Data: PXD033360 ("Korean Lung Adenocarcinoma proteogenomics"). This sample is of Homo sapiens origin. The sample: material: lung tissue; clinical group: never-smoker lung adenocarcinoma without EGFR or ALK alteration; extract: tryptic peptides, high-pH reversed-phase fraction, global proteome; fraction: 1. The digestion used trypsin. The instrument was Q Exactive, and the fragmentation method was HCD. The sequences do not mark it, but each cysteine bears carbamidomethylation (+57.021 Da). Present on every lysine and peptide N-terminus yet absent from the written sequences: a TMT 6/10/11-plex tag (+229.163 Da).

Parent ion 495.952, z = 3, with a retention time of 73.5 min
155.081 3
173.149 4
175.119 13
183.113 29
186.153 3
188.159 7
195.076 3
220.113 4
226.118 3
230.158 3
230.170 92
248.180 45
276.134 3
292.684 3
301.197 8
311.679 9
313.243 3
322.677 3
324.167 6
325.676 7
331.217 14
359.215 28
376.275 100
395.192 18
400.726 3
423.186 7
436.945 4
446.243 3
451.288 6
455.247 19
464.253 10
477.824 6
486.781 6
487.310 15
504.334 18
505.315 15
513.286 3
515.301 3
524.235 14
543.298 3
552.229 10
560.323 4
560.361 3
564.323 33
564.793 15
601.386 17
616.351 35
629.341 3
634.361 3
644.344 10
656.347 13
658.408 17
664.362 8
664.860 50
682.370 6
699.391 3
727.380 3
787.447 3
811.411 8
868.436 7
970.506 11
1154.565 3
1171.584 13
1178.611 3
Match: EPSREGPQK (prob. 99%)
Modified residues: only the fixed ones
Chemical formula: C58[13C]8H110N16[15N]2O20
Theoretical neutral mass: 1484.8353 Da
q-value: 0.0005
Source protein: UDP-glucose:glycoprotein glucosyltransferase 1 (UGGT1, Q9NYU2)
Location: 1543-1551
Organism: Homo sapiens
Order taken from the database: P2-S3
Peak labels:
155.081 3 none
173.149 4 none
175.119 13 none
183.113 29 none
186.153 3 none
188.159 7 none
195.076 3 none
220.113 4 none
226.118 3 none
230.158 3 none
230.170 92 intact tag
248.180 45 none
276.134 3 none
292.684 3 y3-NH3++
301.197 8 y3++
311.679 9 none
313.243 3 none
322.677 3 none
324.167 6 none
325.676 7 none
331.217 14 a1
359.215 28 b1
376.275 100 y1
395.192 18 none
400.726 3 none
423.186 7 none
436.945 4 none
446.243 3 none
451.288 6 none
455.247 19 none
464.253 10 none
477.824 6 none
486.781 6 none
487.310 15 y2-NH3
504.334 18 y2
505.315 15 none
513.286 3 none
515.301 3 a3
524.235 14 none
543.298 3 b3
552.229 10 none
560.323 4 none
560.361 3 none
564.323 33 y8++
564.793 15 none
601.386 17 y3
616.351 35 none
629.341 3 none
634.361 3 none
644.344 10 none
656.347 13 none
658.408 17 y4
664.362 8 none
664.860 50 none
682.370 6 b4-NH3
699.391 3 b4
727.380 3 none
787.447 3 y5
811.411 8 b5-NH3
868.436 7 b6-NH3
970.506 11 none
1154.565 3 none
1171.584 13 none
1178.611 3 none